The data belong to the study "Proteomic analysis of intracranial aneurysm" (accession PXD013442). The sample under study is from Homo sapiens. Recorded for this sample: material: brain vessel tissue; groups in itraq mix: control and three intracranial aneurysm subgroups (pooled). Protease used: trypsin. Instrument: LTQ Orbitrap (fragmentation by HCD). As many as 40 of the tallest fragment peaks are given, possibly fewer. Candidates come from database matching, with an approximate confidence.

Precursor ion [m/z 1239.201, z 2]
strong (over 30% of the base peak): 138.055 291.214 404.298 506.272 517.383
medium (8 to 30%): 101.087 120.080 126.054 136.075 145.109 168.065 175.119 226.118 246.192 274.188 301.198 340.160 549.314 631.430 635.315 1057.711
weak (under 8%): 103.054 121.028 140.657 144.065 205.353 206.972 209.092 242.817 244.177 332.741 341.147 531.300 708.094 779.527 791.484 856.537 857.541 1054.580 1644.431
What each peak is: 120.080 (immonium F), 145.109 (intact tag), 226.118 (internal PQ), 244.177 (b1), 274.188 (y1-NH3), 291.214 (y1), 340.160 (internal PQN), 404.298 (y2), 506.272 (b3), 517.383 (y3), 531.300 (internal EFK[iTRAQ4plex]-H2O), 549.314 (internal EFK[iTRAQ4plex]), 631.430 (y4), 635.315 (b4), 856.537 (y6), 857.541 (y6 iso1), 1054.580 (b6)
ID: [iTRAQ4plex]-VFDEFK[iTRAQ4plex]PLVEEPQNLIK[iTRAQ4plex]
Estimated confidence: almost certain
Other contenders: nothing close
Theoretical neutral mass: 2476.3943 Da | Intensity explained: 63% | From protein: Albumin (ALB, P02768) | Location: 397-413 | Organism: Homo sapiens